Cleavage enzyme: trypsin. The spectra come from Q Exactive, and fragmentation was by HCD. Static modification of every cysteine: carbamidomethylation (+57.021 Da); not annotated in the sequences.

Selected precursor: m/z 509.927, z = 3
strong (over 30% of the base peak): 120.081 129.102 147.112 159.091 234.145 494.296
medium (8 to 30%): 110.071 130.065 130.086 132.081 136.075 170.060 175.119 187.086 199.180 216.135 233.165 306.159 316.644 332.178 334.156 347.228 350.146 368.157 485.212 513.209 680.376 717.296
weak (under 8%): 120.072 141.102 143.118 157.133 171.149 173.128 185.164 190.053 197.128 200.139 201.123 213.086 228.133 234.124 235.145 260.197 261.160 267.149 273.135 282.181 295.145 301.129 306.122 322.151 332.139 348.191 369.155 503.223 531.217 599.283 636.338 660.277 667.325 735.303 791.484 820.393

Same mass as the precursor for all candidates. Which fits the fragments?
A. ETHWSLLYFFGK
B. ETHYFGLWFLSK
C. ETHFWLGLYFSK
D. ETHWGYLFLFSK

It is B, ETHYFGLWFLSK. Matches among the b and y ions: 2 for A, 8 for B, 3 for C and 4 for D.

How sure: firm
What each peak is: 159.091 [immonium W] | 120.081 [immonium F] | 234.145 [y2] | 129.102 [y1-H2O] | 147.112 [y1] | 494.296 [y4] | 350.146 [b3-H2O] | 136.075 [immonium Y] | 110.071 [immonium H] | 347.228 [y3] | 368.157 [b3] | 513.209 [b4-H2O] | 130.086 [y1-NH3] | 717.296 [b6-H2O] | 680.376 [y5] | 233.165 [FL-CO internal] | 306.159 [WF-CO internal] | 334.156 [WF internal] | 332.178 [y5-NH3++] | 216.135 [y2-H2O] | 735.303 [b6] | 173.128 [LS-CO internal] | 235.145 [y2 13C] | 660.277 [b5-H2O] | 201.123 [LS internal] | 301.129 [HY internal] | 348.191 [FLS internal] | 503.223 [a4] | 531.217 [b4] | 273.135 [HY-CO internal] | 213.086 [b2-H2O] | 261.160 [FL internal]